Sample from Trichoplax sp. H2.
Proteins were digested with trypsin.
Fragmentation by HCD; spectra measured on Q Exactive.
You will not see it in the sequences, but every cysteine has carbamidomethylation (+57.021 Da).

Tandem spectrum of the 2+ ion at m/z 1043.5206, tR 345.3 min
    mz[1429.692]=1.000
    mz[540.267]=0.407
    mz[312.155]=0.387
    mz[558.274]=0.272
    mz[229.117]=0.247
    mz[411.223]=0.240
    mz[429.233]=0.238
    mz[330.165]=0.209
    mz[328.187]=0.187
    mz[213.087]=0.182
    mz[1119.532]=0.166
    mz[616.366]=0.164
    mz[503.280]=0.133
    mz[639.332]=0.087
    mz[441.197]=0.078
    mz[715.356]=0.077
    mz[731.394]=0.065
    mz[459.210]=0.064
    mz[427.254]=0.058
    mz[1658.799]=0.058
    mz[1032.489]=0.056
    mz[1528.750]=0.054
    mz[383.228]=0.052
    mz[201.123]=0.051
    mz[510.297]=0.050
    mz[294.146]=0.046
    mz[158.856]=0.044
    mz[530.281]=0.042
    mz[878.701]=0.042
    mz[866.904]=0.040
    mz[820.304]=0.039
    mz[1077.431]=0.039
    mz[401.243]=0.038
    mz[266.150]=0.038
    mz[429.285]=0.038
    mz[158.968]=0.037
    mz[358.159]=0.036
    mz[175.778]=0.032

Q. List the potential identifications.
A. ETVVEVPNVSWDDIGGLEK
Conf.: confident

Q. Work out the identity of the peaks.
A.
m/z 1429.692: y13
m/z 540.267: b5-18
m/z 312.155: b3-18
m/z 558.274: b5
m/z 229.117: int. VE
m/z 411.223: b4-18
m/z 429.233: b4
m/z 330.165: b3
m/z 328.187: int. VVE
m/z 213.087: b2-18
m/z 1119.532: y10
m/z 616.366: y6
m/z 503.280: y5
m/z 639.332: b6-18
m/z 715.356: y13(2+)
m/z 731.394: y7
m/z 427.254: int. VVEV
m/z 1032.489: y9
m/z 1528.750: y14
m/z 201.123: int. TV
m/z 530.281: a5